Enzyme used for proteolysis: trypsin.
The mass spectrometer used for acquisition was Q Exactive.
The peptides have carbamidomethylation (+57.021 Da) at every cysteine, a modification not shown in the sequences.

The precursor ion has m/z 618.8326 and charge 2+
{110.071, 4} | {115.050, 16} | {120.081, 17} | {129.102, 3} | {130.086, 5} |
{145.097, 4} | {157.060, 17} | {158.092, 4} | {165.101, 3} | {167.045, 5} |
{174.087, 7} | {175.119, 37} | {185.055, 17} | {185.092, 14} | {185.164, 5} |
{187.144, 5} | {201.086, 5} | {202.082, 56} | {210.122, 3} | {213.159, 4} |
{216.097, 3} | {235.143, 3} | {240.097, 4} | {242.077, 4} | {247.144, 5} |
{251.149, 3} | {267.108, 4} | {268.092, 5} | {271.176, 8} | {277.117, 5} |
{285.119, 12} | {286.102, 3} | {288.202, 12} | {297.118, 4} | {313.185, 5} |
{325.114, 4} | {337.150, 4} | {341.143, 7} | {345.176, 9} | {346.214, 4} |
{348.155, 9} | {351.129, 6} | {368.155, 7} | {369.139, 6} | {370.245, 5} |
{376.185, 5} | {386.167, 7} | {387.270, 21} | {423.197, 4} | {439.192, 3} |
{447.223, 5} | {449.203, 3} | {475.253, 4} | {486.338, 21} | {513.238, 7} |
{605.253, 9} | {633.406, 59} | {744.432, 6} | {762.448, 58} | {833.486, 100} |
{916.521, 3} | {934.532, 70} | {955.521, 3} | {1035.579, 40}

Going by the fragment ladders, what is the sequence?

Precursor m/z 618.8326, charge 2+, neutral mass 1235.651 Da.

Start at 19.018 (water plus a proton) and follow the y series from the C-terminus:
y1 175.119: +156.101 = R
y2 288.202: +113.083 = L/I
y3 387.270: +99.068 = V
y4 486.338: +99.068 = V
y5 633.406: +147.068 = F
y6 762.448: +129.042 = E
y7 833.486: +71.038 = A
y8 934.532: +101.046 = T
y9 1035.579: +101.047 = T
Last y ion to MH+: 201.08 = a gap that may be N + S (this step gives no order)

What the steps support is (201.08 Da)TTAEFVVLR; they leave the rest open. L is written for L/I.

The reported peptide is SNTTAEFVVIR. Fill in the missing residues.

Gap 201.08 -> SN (201.075)
The peptide's calculated mass is 1235.651 Da.

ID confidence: very strong
Fragment matches:
- immonium F, 120.081
- y1-NH3, 158.092
- a2, 174.087
- y1, 175.119
- b2-NH3, 185.055
- int(VI-CO), 185.164
- int(AE), 201.086
- b2, 202.082
- int(VI), 213.159
- int(NT), 216.097
- int(FV), 247.144
- y2-NH3, 271.176
- int(EF), 277.117
- b3-H2O, 285.119
- b3-NH3, 286.102
- y2, 288.202
- int(FVV), 346.214
- int(AEF), 348.155
- y3-NH3, 370.245
- int(EFV), 376.185
- b4-H2O, 386.167
- y3, 387.270
- int(AEFV), 447.223
- int(TAEF), 449.203
- int(EFVV), 475.253
- y4, 486.338
- y5, 633.406
- y6-H2O, 744.432
- y6, 762.448
- y7, 833.486
- y8-H2O, 916.521
- y8, 934.532
- y9, 1035.579